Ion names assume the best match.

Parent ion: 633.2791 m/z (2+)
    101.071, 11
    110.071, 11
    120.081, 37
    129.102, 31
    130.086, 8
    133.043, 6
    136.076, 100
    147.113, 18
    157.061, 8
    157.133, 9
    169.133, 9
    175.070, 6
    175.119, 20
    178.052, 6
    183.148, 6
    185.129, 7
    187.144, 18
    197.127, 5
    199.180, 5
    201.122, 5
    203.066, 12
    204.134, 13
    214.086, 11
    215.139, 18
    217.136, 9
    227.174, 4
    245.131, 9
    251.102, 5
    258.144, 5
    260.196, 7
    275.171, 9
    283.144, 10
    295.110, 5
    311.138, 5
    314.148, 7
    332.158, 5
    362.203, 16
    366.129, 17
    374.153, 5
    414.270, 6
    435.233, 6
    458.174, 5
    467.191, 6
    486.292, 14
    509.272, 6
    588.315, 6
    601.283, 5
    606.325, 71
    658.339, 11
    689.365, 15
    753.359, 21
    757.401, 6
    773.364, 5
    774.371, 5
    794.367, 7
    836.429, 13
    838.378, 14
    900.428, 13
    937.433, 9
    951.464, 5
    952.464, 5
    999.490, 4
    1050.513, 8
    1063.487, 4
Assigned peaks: 120.081 -> F immonium | 129.102 -> y1-H2O | 130.086 -> y1-NH3 | 136.076 -> Y immonium | 147.113 -> y1 | 175.070 -> a2 | 203.066 -> b2 | 204.134 -> y2 | 258.144 -> y3-NH3 | 275.171 -> y3 | 283.144 -> internal YF-CO | 295.110 -> internal FM(ox) | 311.138 -> internal YF | 314.148 -> internal PFS-H2O | 332.158 -> internal PFS | 362.203 -> y4 | 366.129 -> b3 | 458.174 -> internal YFM(ox) | 509.272 -> y5 | 588.315 -> y6-H2O | 601.283 -> precursor-CH4SO^2 | 606.325 -> y6 | 689.365 -> y7-CH4SO | 753.359 -> y7 | 836.429 -> y8-CH4SO | 900.428 -> y8 | 999.490 -> y9-CH4SO | 1063.487 -> y9
Call: SDYFM(ox)PFSAGK
Estimated probability: 99%
PTMs: oxidation on M5 | Theoretical neutral mass: 1264.5434 Da | Precursor error: +0.2 ppm | Explained intensity: 61% | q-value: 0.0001 | Precursor neutral mass: 1264.544 Da | Residues whose order the peaks leave open: S1-D2

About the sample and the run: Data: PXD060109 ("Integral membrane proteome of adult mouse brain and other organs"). Sample organism: Mus musculus. Recorded for this sample: genotype: wild type; material: intestine; extract: integral membrane fraction (carbonate-extracted); time: adult. Cleavage enzyme: trypsin.